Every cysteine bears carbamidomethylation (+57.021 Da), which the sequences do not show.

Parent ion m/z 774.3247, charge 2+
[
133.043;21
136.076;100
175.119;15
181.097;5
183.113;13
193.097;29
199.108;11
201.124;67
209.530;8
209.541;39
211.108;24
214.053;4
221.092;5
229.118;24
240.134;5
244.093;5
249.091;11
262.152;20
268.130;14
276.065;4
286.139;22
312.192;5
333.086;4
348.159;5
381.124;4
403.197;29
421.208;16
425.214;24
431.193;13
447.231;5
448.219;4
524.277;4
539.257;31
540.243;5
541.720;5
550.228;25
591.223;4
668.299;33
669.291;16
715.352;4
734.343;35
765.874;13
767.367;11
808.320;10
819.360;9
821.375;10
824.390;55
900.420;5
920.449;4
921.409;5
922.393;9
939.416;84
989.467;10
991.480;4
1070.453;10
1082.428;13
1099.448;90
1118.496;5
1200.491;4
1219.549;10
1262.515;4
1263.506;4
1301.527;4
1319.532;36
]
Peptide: EVGYCN(+0.98)GVENYSR
Chance of being right: 0.99
Modified residues: deamidation on N6
Elemental formula: C64H94N18O25S
Theoretical neutral mass: 1546.6358 Da
Precursor mass error: -0.6 ppm
Explained intensity: 71%
Backbone bonds with an ion: 11 of 12
From protein: UvrABC system protein B (uvrB, Q55170)
Species: Synechocystis sp.
Matched peaks:
- 175.119: y1+
- 262.152: y2+
- 425.214: y3+
- 539.257: y4+
- 668.299: y5+
- 767.367: y6+
- 824.390: y7+
- 939.416: y8+
- 1099.448: y9+
- 550.228: y9++
- 1262.515: y10+
- 1319.532: y11+
- 229.118: b2+
- 286.139: b3+
- 921.409: y8-H2O+
- 922.393: y8-NH3+
- 1082.428: y9-NH3+
- 1301.527: y11-H2O+
- 211.108: b2-H2O+
- 268.130: b3-H2O+
- 431.193: b4-H2O+
- 591.223: b5-H2O+
- 201.124: a2+
- 193.097: internal GY-CO
- 221.092: internal GY
- 244.093: internal EN
- 276.065: internal CN(+0.98)
- 333.086: internal CN(+0.98)G
- 381.124: internal GYC
- 133.043: imm C(cam)
- 136.076: imm Y

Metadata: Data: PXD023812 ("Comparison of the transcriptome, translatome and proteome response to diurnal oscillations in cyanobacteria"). Sample from Synechocystis sp. PCC 6803 substr. GT-I. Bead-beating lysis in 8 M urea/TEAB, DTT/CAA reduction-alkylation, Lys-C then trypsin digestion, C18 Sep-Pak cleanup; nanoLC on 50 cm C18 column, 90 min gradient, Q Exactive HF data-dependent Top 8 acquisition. The sample: strain: PCC 6803 substrain GT-I; material: cells; medium: BG-11; setting: turbidostat photobioreactor, artificial day-night light regime, 7% CO2. Proteins were proteolysed with trypsin. Fragment spectra were generated by HCD and measured on Q Exactive HF.